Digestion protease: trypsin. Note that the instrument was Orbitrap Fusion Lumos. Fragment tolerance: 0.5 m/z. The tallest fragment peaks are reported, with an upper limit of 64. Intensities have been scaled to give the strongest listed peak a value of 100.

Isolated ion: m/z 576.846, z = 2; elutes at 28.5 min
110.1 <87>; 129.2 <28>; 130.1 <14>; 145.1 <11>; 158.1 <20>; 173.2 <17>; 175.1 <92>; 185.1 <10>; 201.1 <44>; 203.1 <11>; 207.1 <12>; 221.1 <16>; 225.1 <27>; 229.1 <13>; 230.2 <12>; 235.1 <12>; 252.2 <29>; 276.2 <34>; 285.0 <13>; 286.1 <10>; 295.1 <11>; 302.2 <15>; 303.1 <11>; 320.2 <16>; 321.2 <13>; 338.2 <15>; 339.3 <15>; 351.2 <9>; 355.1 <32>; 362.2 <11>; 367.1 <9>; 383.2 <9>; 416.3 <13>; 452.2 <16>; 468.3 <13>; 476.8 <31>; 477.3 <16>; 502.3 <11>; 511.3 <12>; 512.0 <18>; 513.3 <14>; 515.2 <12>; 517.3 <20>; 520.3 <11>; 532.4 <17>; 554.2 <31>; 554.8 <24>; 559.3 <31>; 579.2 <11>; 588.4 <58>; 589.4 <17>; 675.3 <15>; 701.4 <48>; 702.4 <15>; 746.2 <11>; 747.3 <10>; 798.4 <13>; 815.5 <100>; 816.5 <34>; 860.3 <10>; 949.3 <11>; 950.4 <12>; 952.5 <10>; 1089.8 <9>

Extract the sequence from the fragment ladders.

The 2+ precursor ion, m/z 576.846, has neutral mass 1151.677 Da.

y series from the C-terminal end, starting value H2O + H+ (19.018):
y1 175.1: +156.1 = R
y3 416.3: +241.2 = a gap that fits K/Q + L/I (order open)
y4 517.3: +101.0 = T
y5 588.4: +71.1 = A
y6 701.4: +113.0 = L/I
y7 815.5: +114.1 = N
y8 952.5: +137.0 = H
Final y -> MH+: 200.2 = a gap that fits A + E, or L/I + S, or T + V (order open)

b ladder as read from the N-terminus, with a proton (1.007) as the base:
b2 201.1: +200.1 = a gap that fits A + E, or L/I + S, or T + V (order open)
b3 338.2: +137.1 = H
b4 452.2: +114.0 = N

These steps get as far as [200.1]HNLAT[241.2]R, leaving the gaps open. Leu and Ile weigh the same, so both are written L.

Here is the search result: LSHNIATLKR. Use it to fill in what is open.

200.1: LS, 200.116 by calculation
241.2: LK, 241.179 by calculation
Peptide mass: 1151.677 Da (calculated).

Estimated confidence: 0.99
Identified fragments: 110.1 -> imm. H; 158.1 -> y1-NH3; 173.2 -> a2; 175.1 -> y1; 201.1 -> b2; 320.2 -> b3-H2O; 338.2 -> b3; 416.3 -> y3; 452.2 -> b4; 476.8 -> y8 2+; 517.3 -> y4; 520.3 -> y9 2+; 588.4 -> y5; 589.4 -> y5 M+1; 701.4 -> y6; 702.4 -> y6 M+1; 815.5 -> y7; 816.5 -> y7 M+1; 952.5 -> y8